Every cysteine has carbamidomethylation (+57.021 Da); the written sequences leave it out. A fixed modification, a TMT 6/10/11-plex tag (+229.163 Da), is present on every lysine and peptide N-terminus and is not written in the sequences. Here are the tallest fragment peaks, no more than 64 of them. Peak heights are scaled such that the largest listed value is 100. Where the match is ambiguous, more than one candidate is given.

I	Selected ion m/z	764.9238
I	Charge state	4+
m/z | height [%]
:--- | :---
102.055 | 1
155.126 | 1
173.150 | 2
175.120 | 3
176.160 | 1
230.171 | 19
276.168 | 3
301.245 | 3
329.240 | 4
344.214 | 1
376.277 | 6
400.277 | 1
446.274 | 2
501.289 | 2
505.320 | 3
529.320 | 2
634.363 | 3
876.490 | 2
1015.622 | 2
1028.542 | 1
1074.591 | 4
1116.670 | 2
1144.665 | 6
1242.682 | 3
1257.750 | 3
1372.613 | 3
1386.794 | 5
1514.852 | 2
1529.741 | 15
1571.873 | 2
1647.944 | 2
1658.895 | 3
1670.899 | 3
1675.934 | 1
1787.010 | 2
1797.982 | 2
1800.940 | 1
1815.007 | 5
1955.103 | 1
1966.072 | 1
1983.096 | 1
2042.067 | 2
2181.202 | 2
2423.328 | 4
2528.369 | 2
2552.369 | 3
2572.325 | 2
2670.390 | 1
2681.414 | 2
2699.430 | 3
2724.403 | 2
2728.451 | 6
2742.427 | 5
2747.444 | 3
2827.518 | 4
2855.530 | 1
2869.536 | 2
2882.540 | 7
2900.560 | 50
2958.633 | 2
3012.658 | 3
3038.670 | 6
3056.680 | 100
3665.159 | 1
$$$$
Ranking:
* VAEKEELEQGSRPAPTLEEEK [secure]
Mods: only the fixed ones | Calculated mass: 3055.6646 Da | Precursor error: +0.5 ppm | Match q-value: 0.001 | From protein: SH2 domain-containing protein 4A (SH2D4A, Q9H788) | Position in protein: 149-169 | Observed mass: 3055.666 Da | Order not shown by the fragments: K4-E5, P13-A14, P15-T16, L17-E18
Peak identities: imm. E = 102.055 | tag ion = 230.171 | a1 = 301.245 | b1 = 329.240 | y1 = 376.277 | b2 = 400.277 | y2 = 505.320 | b3 = 529.320 | y3 = 634.363 | y5 = 876.490 | b5 = 1015.622 | y7 = 1074.591 | a6 = 1116.670 | b6 = 1144.665 | y9 = 1242.682 | b7 = 1257.750 | b8 = 1386.794 | b9 = 1514.852 | b10 = 1571.873 | b11 = 1658.895 | y13 = 1670.899 | a12 = 1787.010 | b12-NH3 = 1797.982 | b12 = 1815.007 | a14 = 1955.103 | b14-NH3 = 1966.072 | b14 = 1983.096 | y16 = 2042.067 | b16 = 2181.202 | b18 = 2423.328 | y18 = 2528.369 | b19 = 2552.369 | b20 = 2681.414 | y20 = 2728.451 | parent = 3056.680

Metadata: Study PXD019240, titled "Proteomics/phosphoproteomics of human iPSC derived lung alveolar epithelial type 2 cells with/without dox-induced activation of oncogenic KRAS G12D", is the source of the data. Sample species: Homo sapiens. The peptides come from proteins digested with trypsin. The instrument was Q Exactive HF-X. Fragments with a clear isotope pattern were recalculated as singly charged ions.